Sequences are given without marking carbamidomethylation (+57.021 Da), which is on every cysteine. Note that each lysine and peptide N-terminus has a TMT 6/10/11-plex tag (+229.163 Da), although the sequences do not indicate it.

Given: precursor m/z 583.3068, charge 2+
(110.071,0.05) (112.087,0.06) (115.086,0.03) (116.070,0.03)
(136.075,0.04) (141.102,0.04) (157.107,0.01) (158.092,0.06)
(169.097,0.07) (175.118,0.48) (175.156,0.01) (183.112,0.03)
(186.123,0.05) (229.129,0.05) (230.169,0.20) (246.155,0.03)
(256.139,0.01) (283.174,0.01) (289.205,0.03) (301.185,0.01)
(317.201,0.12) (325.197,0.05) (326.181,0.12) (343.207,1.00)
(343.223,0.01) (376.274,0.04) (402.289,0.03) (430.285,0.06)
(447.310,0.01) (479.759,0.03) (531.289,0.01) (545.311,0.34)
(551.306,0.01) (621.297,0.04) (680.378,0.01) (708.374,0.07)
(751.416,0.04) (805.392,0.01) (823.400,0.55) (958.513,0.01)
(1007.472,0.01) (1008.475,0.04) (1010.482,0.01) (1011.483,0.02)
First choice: SLDYDPAR
Conf.: near certain, 99%
PTMs: only the fixed ones
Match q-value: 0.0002
Source protein: EF-hand domain-containing protein (CHLRE_12g538850v5, A0A2K3D5B9)
Protein's organism: Chlamydomonas reinhardtii
Stretches of unproven order: none
Peak identities:
ion	m/z
R-NH3 immonium	112.09
Y immonium	136.08
internal-PA-CO	141.10
y1-H2O	157.11
y1-NH3	158.09
internal-PA	169.10
y1	175.12
y2-NH3	229.13
cleaved tag	230.17
y2	246.16
a1	289.21
b1	317.20
y3-H2O	325.20
y3-NH3	326.18
y3	343.21
a2	402.29
b2	430.29
b3	545.31
y5	621.30
a4	680.38
b4	708.37
b5-H2O	805.39
b5	823.40

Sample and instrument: This one is from Chlamydomonas reinhardtii. Conditions of this sample: method: TMT 6-plex, Q Exactive Plus. The proteins had been digested by trypsin. For these spectra the fragmentation method was HCD.